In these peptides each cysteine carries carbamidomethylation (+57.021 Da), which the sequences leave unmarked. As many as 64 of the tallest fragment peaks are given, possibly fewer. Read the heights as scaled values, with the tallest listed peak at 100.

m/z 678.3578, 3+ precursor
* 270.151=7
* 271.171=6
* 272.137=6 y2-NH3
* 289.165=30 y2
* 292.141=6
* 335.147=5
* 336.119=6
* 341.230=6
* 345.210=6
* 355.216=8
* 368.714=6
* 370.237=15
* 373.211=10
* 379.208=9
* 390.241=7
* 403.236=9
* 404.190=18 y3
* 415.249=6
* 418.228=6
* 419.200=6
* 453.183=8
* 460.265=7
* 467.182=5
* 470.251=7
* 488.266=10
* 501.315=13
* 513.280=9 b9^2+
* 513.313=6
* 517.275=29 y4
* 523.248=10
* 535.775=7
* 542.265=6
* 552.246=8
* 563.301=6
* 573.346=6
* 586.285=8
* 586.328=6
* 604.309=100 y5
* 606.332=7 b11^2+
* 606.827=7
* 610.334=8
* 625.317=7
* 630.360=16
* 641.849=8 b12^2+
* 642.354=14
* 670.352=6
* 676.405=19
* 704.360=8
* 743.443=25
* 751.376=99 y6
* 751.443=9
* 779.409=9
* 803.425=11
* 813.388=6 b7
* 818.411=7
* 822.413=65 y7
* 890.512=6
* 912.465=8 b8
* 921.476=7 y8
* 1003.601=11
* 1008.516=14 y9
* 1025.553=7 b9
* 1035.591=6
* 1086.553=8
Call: FVGHEKDVLSVAFSIDNR (confidence 99%)
Modified residues: none; Theoretical neutral mass: 2032.0378 Da; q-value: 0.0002; Protein: Predicted protein (LOC123444140, F2DSU6); Residues: 111-128; Observed mass: 2032.052 Da; Order not shown by the fragments: F1-D7, N17-R18

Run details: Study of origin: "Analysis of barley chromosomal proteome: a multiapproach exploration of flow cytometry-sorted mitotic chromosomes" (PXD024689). Origin (species): Hordeum vulgare. Sample conditions: strain: Morex. Digest: trypsin. The spectra were recorded on maXis.